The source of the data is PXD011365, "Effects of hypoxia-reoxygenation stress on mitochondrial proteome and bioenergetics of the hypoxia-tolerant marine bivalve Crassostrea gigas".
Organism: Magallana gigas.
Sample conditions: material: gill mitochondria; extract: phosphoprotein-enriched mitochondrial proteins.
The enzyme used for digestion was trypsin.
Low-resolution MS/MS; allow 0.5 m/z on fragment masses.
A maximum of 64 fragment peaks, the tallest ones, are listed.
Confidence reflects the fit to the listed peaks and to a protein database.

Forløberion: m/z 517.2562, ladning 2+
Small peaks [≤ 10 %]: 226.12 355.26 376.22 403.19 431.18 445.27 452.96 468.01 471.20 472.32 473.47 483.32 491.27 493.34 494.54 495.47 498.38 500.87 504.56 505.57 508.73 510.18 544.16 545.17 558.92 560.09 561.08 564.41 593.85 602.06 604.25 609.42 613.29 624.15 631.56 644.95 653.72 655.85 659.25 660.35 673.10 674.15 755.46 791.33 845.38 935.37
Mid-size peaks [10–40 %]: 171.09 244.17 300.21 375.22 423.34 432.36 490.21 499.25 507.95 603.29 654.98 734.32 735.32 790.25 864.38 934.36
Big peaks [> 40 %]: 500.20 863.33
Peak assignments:
244.17 → y2 +PK
375.22 → y3 +M
490.21 → y4 +D
603.29 → y5 +L
734.32 → y6 +M
863.33 → y7 +E
432.36 → y7^2+
934.36 → y8 +A
171.09 → b2 +VA
300.21 → b3 +E
431.18 → b4 +M
544.16 → b5 +L
659.25 → b6 +D
790.25 → b7 +M
226.12 → y2-H2O
845.38 → y7-H2O
423.34 → y7-H2O^2+
403.19 → a4
376.22 → y3 13C
491.27 → y4 13C
545.17 → b5 13C
604.25 → y5 13C
660.35 → b6 13C
735.32 → y6 13C
791.33 → b7 13C
864.38 → y7 13C
935.37 → y8 13C
Call: VAEMLDMPK
Conf.: 0.99
Molecular formula: C44H76N10O14S2; Calculated mass: 1032.4984 Da; Precursor mass error: -0.5 ppm; Intensity explained: 56%; Bonds covered: 7 of 8; Neutral mass: 1032.498 Da